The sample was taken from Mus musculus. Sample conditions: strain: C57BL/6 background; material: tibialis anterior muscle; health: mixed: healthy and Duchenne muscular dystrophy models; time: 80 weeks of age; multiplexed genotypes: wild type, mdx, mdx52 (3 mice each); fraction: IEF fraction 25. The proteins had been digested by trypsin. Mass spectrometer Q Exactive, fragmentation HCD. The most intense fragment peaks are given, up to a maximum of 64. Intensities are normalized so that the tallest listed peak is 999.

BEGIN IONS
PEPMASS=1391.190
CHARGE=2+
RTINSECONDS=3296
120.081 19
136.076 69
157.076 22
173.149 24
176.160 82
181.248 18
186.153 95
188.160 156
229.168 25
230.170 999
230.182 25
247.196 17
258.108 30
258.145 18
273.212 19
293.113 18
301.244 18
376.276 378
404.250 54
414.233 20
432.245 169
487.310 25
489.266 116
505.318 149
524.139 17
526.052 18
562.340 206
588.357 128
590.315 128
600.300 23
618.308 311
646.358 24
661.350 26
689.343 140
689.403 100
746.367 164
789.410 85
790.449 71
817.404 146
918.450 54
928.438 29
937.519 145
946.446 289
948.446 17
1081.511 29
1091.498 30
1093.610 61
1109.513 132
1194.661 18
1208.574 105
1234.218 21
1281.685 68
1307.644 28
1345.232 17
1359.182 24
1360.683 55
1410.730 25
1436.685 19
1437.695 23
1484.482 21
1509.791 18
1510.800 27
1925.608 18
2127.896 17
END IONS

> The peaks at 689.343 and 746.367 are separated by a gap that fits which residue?
Taking the difference yields 57.024, in agreement with glycine (G), residue mass 57.021.

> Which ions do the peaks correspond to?
y1 +K[TMT6plex] = 376.28; y2 +E = 505.32; b1 +[TMT6plex]-W[Oxidation] = 432.25; b2 +G = 489.27; b3 +E = 618.31; b4 +A = 689.34; b5 +G = 746.37; b6 +A = 817.40; b7 +E = 946.45; b8 +Y = 1109.51; b9 +V = 1208.57; b10 +V = 1307.64; b11 +E = 1436.69; y2-H2O = 487.31; y3-CH4SO = 588.36; y4-CH4SO = 689.40; y5-CH4SO = 790.45; y6-CH4SO = 937.52; y8-CH4SO = 1093.61; y9-CH4SO = 1194.66; y10-CH4SO = 1281.69; y11-CH4SO = 1410.73; y12-CH4SO = 1509.79; b3-H2O = 600.30; b7-H2O = 928.44; b8-H2O = 1091.50; a1 = 404.25; a3 = 590.32; a4 = 661.35; a6 = 789.41; a7 = 918.45; a8 = 1081.51; p-CH4SO^2 = 1359.18; int(GEA) = 258.11; int(TGV) = 258.15; int(EY) = 293.11; imm. F = 120.08; imm. Y = 136.08; intact tag = 230.17; b11+i = 1437.70; y12-CH4SO+i = 1510.80

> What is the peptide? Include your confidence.
* [TMT6plex]-W[Oxidation]GEAGAEYVVESTGVFTTM[Oxidation]EK[TMT6plex] (high)

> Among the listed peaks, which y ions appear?
y1 and y2.

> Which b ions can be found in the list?
b1, b2, b3, b4, b5, b6, b7, b8, b9, b10 and b11.

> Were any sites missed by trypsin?
The peptide contains none.